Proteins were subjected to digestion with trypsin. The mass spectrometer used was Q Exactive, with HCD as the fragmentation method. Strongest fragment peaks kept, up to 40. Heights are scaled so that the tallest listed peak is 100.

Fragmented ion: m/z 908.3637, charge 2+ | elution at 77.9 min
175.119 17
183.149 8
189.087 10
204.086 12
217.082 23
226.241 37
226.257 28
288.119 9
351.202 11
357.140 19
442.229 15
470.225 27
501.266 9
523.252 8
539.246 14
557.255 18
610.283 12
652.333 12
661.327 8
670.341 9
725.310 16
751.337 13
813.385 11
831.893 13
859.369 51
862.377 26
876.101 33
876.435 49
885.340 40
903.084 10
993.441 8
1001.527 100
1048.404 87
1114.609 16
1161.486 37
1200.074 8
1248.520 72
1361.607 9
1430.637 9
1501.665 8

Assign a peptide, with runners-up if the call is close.
SEAS[Phospho]LSIYC[Carbamidomethyl]DSGDGFK 0.99

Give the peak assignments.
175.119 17 ?
183.149 8 ?
189.087 10 a2
204.086 12 ?
217.082 23 b2
226.241 37 ?
226.257 28 ?
288.119 9 b3
351.202 11 y3
357.140 19 b4-H3PO4
442.229 15 ?
470.225 27 b5-H3PO4
501.266 9 ?
523.252 8 y5
539.246 14 ?
557.255 18 b6-H3PO4
610.283 12 y6
652.333 12 ?
661.327 8 ?
670.341 9 b7-H3PO4
725.310 16 y7
751.337 13 y14-H3PO4²⁺
813.385 11 ?
831.893 13 ?
859.369 51 prec-H3PO4²⁺
862.377 26 ?
876.101 33 ?
876.435 49 ?
885.340 40 y8
903.084 10 ?
993.441 8 b9-H3PO4
1001.527 100 ?
1048.404 87 y9
1114.609 16 ?
1161.486 37 y10
1200.074 8 ?
1248.520 72 y11
1361.607 9 y12
1430.637 9 y13-H3PO4
1501.665 8 y14-H3PO4